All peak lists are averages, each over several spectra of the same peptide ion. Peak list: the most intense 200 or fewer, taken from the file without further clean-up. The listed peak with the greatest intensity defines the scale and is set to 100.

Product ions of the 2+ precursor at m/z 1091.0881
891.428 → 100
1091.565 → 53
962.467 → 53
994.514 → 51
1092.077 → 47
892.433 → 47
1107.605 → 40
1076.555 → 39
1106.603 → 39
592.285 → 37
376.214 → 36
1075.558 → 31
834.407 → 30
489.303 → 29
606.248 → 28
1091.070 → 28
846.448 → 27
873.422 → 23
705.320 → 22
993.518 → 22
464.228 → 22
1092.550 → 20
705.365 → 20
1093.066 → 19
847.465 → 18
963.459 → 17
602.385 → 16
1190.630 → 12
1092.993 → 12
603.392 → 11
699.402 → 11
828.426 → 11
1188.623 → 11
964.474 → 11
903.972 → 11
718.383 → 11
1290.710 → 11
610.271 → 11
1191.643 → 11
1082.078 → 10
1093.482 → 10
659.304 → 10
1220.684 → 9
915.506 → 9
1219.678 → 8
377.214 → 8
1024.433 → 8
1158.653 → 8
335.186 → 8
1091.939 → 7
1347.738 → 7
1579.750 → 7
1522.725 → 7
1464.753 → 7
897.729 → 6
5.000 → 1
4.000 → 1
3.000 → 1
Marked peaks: 335.186 = y3 +TSK; 464.228 = y4 +E; 592.285 = y5 +Q; 705.365 = y6 +L; 834.407 = y7 +E; 891.428 = y8 +G; 962.467 = y9 +A; 1075.558 = y10 +L; 1188.623 = y11 +I; 1464.753 = y13 +EF; 1579.750 = y14 +D; 376.214 = b3 +VYL; 489.303 = b4 +I; 602.385 = b5 +L; 846.448 = b7 +DE; 993.518 = b8 +F; 1106.603 = b9 +I; 1219.678 = b10 +L; 1290.710 = b11 +A; 1347.738 = b12 +G; 873.422 = y8-H2O; 699.402 = b6-H2O; 828.426 = b7-H2O; 1082.078 = precursor-H2O^2; 1091.070 = precursor^2; 377.214 = b3 isotope; 603.392 = b5 isotope; 847.465 = b7 isotope; 892.433 = y8 isotope; 963.459 = y9 isotope; 964.474 = y9 2nd isotope; 1076.555 = y10 isotope; 1091.565 = precursor^2 isotope; 1092.077 = precursor^2 2nd isotope; 1107.605 = b9 isotope; 1220.684 = b10 isotope
Interpretation: VYLILDEFILAGELQETSK, probability 99%
Modified residues: none
Chemical formula: C101H161N21O32
Calculated monoisotopic mass: 2180.1617 Da
Intensity explained: 77%
Bonds covered: 14 of 18

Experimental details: Organism: Zea mays. Ions fragmented via CID.